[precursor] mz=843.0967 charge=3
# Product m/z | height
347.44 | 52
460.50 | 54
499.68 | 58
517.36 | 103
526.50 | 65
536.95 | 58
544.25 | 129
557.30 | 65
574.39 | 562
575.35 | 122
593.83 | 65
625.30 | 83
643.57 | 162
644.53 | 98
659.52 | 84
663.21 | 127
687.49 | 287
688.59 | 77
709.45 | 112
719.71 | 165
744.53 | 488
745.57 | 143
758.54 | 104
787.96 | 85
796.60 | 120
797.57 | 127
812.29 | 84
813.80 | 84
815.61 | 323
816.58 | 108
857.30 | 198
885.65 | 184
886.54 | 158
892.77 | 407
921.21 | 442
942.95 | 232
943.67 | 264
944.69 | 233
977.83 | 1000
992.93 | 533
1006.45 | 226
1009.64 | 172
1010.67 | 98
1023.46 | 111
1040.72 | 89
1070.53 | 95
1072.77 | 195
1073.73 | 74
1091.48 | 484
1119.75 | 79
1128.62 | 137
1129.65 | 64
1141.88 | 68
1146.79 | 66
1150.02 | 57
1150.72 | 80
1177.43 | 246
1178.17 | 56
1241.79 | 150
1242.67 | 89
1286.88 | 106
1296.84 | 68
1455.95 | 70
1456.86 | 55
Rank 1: VEESVVNQGWITLQEAGINLD(+57.02)R
ID confidence: likely, 70%
Annotated peaks:
y2: 347.44
y3: 460.50
b5-H2O: 526.50
y9²⁺: 536.95
b5: 544.25
y4-NH3: 557.30
y4: 574.39
y4 iso1: 575.35
b6: 643.57
b12-H2O²⁺: 663.21
y5: 687.49
y5 iso1: 688.59
b13-H2O²⁺: 719.71
y6: 744.53
y6 iso1: 745.57
y7-H2O: 797.57
y7: 815.61
y7 iso1: 816.58
b15²⁺: 857.30
b8: 885.65
b16²⁺: 892.77
b17²⁺: 921.21
b18²⁺: 977.83
y17²⁺: 992.93
y9: 1072.77
y9 iso1: 1073.73
b20²⁺: 1091.48
b10: 1128.62
b10 iso1: 1129.65
b21²⁺: 1177.43
b11: 1241.79
b11 iso1: 1242.67
y11: 1286.88
b13: 1455.95
b13 iso1: 1456.86

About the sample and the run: Species of origin: Homo sapiens. The sample: strain: MDA-MB-231; material: cells; extract: avidin pulldown of biotinylated proteins. enzyme=trypsin. Recorded on LTQ Orbitrap Velos. MS2 resolution: low (0.5 m/z tolerance).